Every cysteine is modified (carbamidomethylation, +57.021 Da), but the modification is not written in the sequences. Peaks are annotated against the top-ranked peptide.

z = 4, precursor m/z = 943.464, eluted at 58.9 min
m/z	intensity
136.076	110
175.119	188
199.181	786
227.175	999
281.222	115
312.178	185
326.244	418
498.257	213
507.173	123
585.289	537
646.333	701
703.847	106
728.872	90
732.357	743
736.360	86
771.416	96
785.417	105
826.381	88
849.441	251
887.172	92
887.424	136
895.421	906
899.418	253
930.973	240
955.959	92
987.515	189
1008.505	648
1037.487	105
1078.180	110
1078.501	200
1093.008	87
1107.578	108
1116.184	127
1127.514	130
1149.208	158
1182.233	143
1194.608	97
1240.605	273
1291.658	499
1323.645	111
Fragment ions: y1 = 175.119, y2 = 312.178, y3 = 498.257, y4 = 585.289, y5 = 732.357, y6 = 895.421, y7 = 1008.505, y8 = 1107.578, y9 = 1194.608, y10 = 1291.658, y10++ = 646.333, y11++ = 703.847, y14++ = 899.418, y15++ = 955.959, y16++ = 1037.487, y27+++ = 1116.184, y28+++ = 1149.208, y29+++ = 1182.233, b2 = 227.175, b3 = 326.244, b13++ = 728.872, b14++ = 785.417, b15++ = 849.441, b16++ = 930.973, b17++ = 987.515, b21++ = 1240.605, y17-NH3++ = 1093.008, b23-H2O++ = 1323.645, a2 = 199.181, FEDD internal = 507.173, immonium Y = 136.076
Match: ILVVDWDVHHGQGIQYLFEDDPSVLYFSWHR (99%)
Mods: none; Chemical formula: C178H248N44O48; Intensity explained: 90%; Backbone bonds with an ion: 19 of 30; Taxon: Homo sapiens; Stretches of unproven order: D5-G13, F18-D20

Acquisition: The sample comes from Homo sapiens. The peptides come from proteins digested with trypsin. Note that fragmentation was by HCD.